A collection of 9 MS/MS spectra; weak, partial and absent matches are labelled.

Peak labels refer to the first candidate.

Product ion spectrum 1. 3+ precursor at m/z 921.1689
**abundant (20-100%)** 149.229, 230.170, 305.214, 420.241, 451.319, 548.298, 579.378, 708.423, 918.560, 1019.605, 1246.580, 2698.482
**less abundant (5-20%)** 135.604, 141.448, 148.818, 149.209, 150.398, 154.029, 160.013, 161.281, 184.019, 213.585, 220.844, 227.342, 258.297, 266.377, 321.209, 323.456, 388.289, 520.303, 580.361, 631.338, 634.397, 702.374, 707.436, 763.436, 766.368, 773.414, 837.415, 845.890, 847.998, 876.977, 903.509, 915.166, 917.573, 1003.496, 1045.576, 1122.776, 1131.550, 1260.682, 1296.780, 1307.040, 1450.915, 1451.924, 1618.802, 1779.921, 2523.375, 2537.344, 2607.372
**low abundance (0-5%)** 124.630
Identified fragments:
451.319,y1
580.361,y2
708.423,y3
918.560,y5
1019.605,y6
1451.924,y7
847.998,y9 2+
420.241,b1
548.298,b2
766.368,b4
837.415,b5
903.509,y10-H2O 2+
631.338,b3-CH4SO
702.374,b4-CH4SO
773.414,b5-CH4SO
1003.496,b7-CH4SO
1246.580,b9-CH4SO
520.303,a2
915.166,prec-H2O 3+
305.214,tag ion
Putative peptide: [TMTpro]-DQM[Oxidation]AATEQDK[TMTpro]TPLQQ[Deamidated]K[TMTpro]
Certainty: possible, 50%
Lower-ranked matches: [TMTpro]-DQM[Oxidation]AATEQDK[TMTpro]TPLQ[Deamidated]QK[TMTpro] (possible, 50%)
Localization is not certain.
Protein's organism: Mus musculus

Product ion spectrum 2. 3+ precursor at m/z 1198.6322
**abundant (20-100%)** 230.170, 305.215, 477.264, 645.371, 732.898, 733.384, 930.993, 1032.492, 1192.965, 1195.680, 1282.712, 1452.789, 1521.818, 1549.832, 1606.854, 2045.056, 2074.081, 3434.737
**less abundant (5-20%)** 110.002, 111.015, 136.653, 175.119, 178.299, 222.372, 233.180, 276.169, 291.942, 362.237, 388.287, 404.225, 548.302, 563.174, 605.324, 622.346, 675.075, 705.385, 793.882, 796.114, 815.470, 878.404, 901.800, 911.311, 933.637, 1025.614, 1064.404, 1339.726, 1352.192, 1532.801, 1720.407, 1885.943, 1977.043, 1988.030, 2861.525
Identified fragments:
175.119,y1
404.225,y4
645.371,y7
815.470,y9
1025.614,y11
1195.680,y13
1282.712,y14
1339.726,y15
1452.789,y16
1549.832,y17
1606.854,y18
2861.525,y28
362.237,b1
477.264,b2
548.302,b3
605.324,b4
733.384,b5
1032.492,b8
732.898,b9 2+
1521.818,b10
1988.030,b15
2045.056,b16
1532.801,y17-NH3
705.385,a5
1192.965,prec-NH3 3+
305.215,tag ion
Putative peptide: [TMTpro]-GDAGQP[Oxidation]GEK[TMTpro]GPP[Oxidation]GAQGPP[Oxidation]GSP[Oxidation]GPLGIAGLTGAR
Certainty: likely, 70%

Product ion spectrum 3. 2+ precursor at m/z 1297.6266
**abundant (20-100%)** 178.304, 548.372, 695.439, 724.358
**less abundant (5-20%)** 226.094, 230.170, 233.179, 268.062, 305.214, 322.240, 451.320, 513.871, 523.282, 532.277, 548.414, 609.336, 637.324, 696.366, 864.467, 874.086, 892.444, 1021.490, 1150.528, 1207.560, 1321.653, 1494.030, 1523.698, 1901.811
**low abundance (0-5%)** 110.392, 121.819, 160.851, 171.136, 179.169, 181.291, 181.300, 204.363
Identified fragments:
451.320,y1
548.372,y2
695.439,y3
523.282,b1
637.324,b2
724.358,b3
892.444,b5
1021.490,b6
1150.528,b7
1207.560,b8
609.336,a2
696.366,a3
305.214,tag ion
Putative peptide: [+304.2071]-W[+31.9898]NSPAEEGLSDC[+45.9877]EVFPK[+304.2071]
Certainty: possible, 40%

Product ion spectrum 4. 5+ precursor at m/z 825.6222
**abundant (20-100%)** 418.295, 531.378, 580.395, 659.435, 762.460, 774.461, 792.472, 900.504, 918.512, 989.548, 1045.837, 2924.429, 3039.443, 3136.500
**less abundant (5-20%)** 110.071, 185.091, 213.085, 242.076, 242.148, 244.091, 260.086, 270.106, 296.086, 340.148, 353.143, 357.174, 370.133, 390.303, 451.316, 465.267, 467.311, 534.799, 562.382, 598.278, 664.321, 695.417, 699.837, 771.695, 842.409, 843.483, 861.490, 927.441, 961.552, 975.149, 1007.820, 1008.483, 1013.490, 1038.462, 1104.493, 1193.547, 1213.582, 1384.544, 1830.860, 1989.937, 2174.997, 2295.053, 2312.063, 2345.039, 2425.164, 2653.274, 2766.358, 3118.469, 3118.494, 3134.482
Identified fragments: none
Putative peptide: unknown

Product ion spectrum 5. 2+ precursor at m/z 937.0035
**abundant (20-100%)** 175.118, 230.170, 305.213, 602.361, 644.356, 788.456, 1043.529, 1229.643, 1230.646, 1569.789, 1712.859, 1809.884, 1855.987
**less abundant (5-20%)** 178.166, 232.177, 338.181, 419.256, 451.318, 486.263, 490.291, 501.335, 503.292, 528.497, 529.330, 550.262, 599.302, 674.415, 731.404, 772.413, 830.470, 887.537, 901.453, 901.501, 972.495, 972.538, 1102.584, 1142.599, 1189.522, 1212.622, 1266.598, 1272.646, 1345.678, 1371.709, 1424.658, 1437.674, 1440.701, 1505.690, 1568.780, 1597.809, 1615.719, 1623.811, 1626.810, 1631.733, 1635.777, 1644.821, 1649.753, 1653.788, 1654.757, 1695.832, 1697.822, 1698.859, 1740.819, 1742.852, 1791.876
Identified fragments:
175.118,y1
503.292,y4
602.361,y5
731.404,y6
830.470,y7
901.501,y8
972.538,y9
1229.643,y11
529.330,b2
644.356,b3
772.413,b4
901.453,b5
972.495,b6
1043.529,b7
1142.599,b8
486.263,y4-NH3
1212.622,y11-NH3
1440.701,b11-NH3
1568.780,b12-NH3
501.335,a2
305.213,tag ion
Putative peptide: [TMTpro]-E[Dehydrated]IDQEAAVEVSQLR
Certainty: likely, 80%
Lower-ranked matches: [TMTpro]-EID[Dehydrated]QEAAVEVSQLR (unlikely, 10%)
Localization is not certain.
Protein's organism: Mus musculus

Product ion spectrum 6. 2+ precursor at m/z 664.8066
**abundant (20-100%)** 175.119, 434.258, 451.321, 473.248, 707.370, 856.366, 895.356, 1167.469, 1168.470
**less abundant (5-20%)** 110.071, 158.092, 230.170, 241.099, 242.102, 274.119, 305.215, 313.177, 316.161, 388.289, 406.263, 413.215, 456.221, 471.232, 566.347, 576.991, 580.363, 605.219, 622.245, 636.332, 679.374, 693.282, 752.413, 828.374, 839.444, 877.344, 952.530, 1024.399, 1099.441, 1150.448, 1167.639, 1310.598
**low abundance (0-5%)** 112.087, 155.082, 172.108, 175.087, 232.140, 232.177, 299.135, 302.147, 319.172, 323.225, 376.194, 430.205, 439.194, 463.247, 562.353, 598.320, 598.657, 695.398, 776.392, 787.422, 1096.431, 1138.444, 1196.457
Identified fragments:
175.119,y1
232.140,y2
319.172,y3
376.194,y4
473.248,y5
622.245,y6
693.282,y7
895.356,y8
434.258,b1
636.332,b2
707.370,b3
856.366,b4
158.092,y1-NH3
302.147,y3-NH3
456.221,y5-NH3
605.219,y6-NH3
877.344,y8-H2O
406.263,a1
679.374,a3
828.374,a4
299.135,internal-PGSG
112.087,R-NH3 immonium
305.215,tag ion
Putative peptide: [+304.2071]-EW[+15.9949]AC[+45.9877]PGSGR
Certainty: possible, 40%

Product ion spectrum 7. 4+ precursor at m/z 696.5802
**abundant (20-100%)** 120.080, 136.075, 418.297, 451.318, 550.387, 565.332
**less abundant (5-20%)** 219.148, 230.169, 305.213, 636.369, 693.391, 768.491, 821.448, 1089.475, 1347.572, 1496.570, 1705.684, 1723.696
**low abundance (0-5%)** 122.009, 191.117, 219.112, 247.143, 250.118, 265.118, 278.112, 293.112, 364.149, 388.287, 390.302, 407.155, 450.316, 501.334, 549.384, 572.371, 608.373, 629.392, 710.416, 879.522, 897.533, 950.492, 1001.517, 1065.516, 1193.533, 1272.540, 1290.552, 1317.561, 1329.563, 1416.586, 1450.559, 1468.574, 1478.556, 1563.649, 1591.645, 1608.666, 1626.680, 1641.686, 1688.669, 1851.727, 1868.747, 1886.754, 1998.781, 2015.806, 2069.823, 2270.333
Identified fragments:
451.318,y1
550.387,y2
768.491,y4
897.533,y5
418.297,b1
565.332,b2
636.369,b3
693.391,b4
821.448,b5
950.492,b6
1089.475,b7
1290.552,b9
1347.572,b10
1496.570,b11
1723.696,b13
1886.754,b14
2015.806,b15
879.522,y5-H2O
501.334,b2-CH4SO
572.371,b3-CH4SO
629.392,b4-CH4SO
1272.540,b9-H2O
1329.563,b10-H2O
1478.556,b11-H2O
1591.645,b12-H2O
1705.684,b13-H2O
1868.747,b14-H2O
1998.781,b15-NH3
2069.823,b16-NH3
390.302,a1
608.373,a3
1468.574,a11
191.117,internal-AF-CO
219.112,internal-AF
219.148,internal-FV-CO
247.143,internal-FV
250.118,internal-NY-CO
265.118,internal-YE-CO
278.112,internal-NY
293.112,internal-YE
364.149,internal-YEA
407.155,internal-NYE
120.080,F immonium
136.075,Y immonium
305.213,tag ion
Putative peptide: [TMTpro]-LM[Oxidation]AGQEDSNGC[Methylthio]INYEAFVK[TMTpro] with an aluminium ion in place of three protons (+23.958 Da); the site is not settled
Certainty: possible, 40%

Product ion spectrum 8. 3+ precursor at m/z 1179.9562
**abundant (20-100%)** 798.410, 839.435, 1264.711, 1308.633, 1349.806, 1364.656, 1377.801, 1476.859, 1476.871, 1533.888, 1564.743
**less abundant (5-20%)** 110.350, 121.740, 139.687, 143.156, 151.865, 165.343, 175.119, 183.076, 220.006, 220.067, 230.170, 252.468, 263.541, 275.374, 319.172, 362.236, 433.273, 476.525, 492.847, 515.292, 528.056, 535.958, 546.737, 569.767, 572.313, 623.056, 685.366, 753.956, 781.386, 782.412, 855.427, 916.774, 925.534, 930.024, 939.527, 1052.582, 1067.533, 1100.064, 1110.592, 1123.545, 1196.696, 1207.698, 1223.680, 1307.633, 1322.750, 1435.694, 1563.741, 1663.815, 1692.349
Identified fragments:
175.119,y1
319.172,y3
515.292,y5
572.313,y6
685.366,y7
798.410,y8
855.427,y9
1123.545,y12
1307.633,y14
1364.656,y15
1435.694,y16
1563.741,y18
362.236,b1
1207.698,b6
1264.711,b7
1377.801,b8
1476.871,b9
1533.888,b10
781.386,y8-NH3
930.024,b14-NH3 2+
1349.806,a8
Putative peptide: [TMTpro]-GP[Oxidation]K[TMTpro]GENGIVGPTGSVGAAGPSGPNGP[Oxidation]P[Oxidation]GPVGSR
Certainty: likely, 65%
Lower-ranked matches: [TMTpro]-GP[Oxidation]K[TMTpro]GENGIVGPTGSVGAAGPSGP[Oxidation]NGPP[Oxidation]GPVGSR (unlikely, 5%)
Localization is not certain.

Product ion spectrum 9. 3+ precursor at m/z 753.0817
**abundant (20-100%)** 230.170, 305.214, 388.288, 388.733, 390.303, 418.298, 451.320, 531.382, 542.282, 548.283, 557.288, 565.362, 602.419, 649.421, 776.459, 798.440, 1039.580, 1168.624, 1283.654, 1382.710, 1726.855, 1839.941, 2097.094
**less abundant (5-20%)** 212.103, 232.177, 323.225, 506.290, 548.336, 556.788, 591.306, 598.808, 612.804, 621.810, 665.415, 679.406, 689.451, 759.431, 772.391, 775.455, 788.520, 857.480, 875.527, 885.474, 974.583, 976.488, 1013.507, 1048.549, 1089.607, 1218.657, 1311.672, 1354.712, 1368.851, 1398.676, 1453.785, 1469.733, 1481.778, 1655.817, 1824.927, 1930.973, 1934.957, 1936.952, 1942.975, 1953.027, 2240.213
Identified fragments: none
Putative peptide: none found

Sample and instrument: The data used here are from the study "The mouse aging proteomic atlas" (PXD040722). Taxon: Mus musculus. Digestion of the proteins employed trypsin. The spectra were recorded on Orbitrap Fusion Lumos.